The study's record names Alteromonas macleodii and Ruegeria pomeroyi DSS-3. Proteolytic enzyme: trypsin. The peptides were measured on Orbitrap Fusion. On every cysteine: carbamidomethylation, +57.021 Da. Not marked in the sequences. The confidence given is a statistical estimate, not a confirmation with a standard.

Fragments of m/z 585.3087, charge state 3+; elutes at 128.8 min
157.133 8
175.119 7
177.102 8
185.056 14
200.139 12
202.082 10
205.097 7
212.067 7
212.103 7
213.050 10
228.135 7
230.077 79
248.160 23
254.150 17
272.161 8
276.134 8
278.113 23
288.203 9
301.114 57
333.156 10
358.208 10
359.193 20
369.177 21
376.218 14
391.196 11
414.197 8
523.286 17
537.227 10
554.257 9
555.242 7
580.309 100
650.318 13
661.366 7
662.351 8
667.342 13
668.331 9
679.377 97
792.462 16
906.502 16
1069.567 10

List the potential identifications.
DNALGTLYNIVGFQTK
Assignment confidence: confident
Other candidates: none close

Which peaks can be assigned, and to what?
* 248.160 = y2
* 376.218 = y3
* 523.286 = y4
* 580.309 = y5
* 679.377 = y6
* 792.462 = y7
* 906.502 = y8
* 1069.567 = y9
* 230.077 = b2
* 301.114 = b3
* 414.197 = b4
* 358.208 = y3-H2O
* 359.193 = y3-NH3
* 661.366 = y6-H2O
* 662.351 = y6-NH3
* 212.067 = b2-H2O
* 213.050 = b2-NH3
* 554.257 = b6-H2O
* 555.242 = b6-NH3
* 667.342 = b7-H2O
* 202.082 = a2
* 177.102 = internal GF-CO
* 200.139 = internal NI-CO
* 205.097 = internal GF
* 228.135 = internal NI
* 254.150 = internal LGT-H2O
* 272.161 = internal LGT
* 276.134 = internal FQ
* 278.113 = internal YN
* 333.156 = internal GFQ
* 391.196 = internal LYN

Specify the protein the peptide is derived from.
Methylenetetrahydrofolate--tRNA-(uracil-5-)-methyltransferase TrmFO (trmFO, Q5LST0, Ruegeria pomeroyi), residues 275 to 290.

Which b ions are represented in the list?
b2, b3 and b4.